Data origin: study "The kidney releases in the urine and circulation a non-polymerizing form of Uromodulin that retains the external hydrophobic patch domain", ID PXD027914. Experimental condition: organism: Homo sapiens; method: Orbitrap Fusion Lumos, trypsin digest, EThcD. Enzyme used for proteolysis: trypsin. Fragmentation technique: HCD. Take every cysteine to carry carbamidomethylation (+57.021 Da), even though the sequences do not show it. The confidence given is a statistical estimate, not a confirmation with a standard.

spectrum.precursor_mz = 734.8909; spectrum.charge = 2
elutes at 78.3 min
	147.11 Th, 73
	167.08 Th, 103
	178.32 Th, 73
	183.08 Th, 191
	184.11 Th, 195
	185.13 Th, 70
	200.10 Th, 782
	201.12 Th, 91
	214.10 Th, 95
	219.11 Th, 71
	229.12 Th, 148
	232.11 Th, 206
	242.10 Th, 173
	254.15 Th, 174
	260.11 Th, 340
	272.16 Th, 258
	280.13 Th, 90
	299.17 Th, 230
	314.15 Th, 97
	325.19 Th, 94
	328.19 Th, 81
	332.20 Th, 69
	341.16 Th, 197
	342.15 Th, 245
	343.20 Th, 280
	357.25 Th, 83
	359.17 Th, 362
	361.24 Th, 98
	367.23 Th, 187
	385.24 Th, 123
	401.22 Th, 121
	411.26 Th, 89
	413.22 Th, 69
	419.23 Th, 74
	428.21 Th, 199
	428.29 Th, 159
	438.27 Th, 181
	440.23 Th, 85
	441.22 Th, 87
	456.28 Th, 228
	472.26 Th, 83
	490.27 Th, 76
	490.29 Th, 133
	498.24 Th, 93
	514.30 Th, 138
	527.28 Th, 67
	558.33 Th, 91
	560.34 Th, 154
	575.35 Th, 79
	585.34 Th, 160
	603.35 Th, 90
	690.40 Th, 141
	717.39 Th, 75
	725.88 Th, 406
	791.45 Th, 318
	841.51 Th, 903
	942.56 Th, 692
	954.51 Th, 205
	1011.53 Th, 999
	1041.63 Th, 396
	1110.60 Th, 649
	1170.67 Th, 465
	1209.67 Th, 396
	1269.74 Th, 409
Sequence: QMVVGYTTVETLK 99%
PTMs: none
Theoretical neutral mass: 1467.7643 Da
Mass error: +2.0 ppm
Cleavages seen: 9 of 12
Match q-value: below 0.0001
Precursor neutral mass: 1467.767 Da
Peak annotations:
y1: 147.11
a2: 232.11
b2-H2O: 242.10
b2: 260.11
b3-H2O: 341.16
b3-NH3: 342.15
b3: 359.17
y3: 361.24
internal VVGY: 419.23
b4-H2O: 440.23
b4-NH3: 441.22
y4: 490.29
b5-NH3: 498.24
y6: 690.40
p-H2O(2+): 725.88
y7: 791.45
y8: 954.51
y9: 1011.53
y10: 1110.60
y11: 1209.67